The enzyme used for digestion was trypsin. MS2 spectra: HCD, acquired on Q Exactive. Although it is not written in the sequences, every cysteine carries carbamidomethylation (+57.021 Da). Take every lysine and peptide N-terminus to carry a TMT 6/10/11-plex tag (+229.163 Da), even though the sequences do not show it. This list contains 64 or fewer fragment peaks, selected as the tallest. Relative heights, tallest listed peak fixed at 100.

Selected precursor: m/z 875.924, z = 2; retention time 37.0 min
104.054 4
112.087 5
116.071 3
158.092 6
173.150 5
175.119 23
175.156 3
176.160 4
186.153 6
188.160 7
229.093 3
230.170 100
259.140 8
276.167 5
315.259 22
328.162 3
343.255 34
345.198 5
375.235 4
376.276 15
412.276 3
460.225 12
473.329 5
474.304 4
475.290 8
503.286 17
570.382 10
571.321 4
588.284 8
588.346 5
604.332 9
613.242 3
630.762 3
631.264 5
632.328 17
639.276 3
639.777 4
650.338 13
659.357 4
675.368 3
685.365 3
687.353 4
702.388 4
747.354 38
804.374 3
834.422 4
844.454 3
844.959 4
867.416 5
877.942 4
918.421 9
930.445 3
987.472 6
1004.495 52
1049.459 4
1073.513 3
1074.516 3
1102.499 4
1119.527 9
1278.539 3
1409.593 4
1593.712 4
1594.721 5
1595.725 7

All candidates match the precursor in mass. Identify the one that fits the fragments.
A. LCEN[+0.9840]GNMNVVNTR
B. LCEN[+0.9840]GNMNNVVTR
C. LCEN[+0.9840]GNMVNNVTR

Select B (LCEN[+0.9840]GNMNNVVTR). How many b and y ions does each candidate match? 13 for A, 15 for B and 13 for C.

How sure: 99%
Matched peaks: {"104.054": "Imm-M", "112.087": "Imm-R-NH3", "158.092": "y1-NH3", "175.119": "y1", "229.093": "NN internal", "230.170": "tag ion", "259.140": "y2-NH3", "276.167": "y2", "315.259": "a1", "328.162": "NNV internal", "343.255": "b1", "375.235": "y3", "474.304": "y4", "475.290": "a2", "503.286": "b2", "571.321": "y5-NH3", "588.346": "y5", "604.332": "a3", "632.328": "b3", "685.365": "y6-NH3", "702.388": "y6", "747.354": "b4", "804.374": "b5", "867.416": "parent-NH3^2+", "918.421": "b6", "930.445": "y8-NH3", "987.472": "y9-NH3", "1004.495": "y9", "1049.459": "b7", "1102.499": "y10-NH3", "1119.527": "y10"}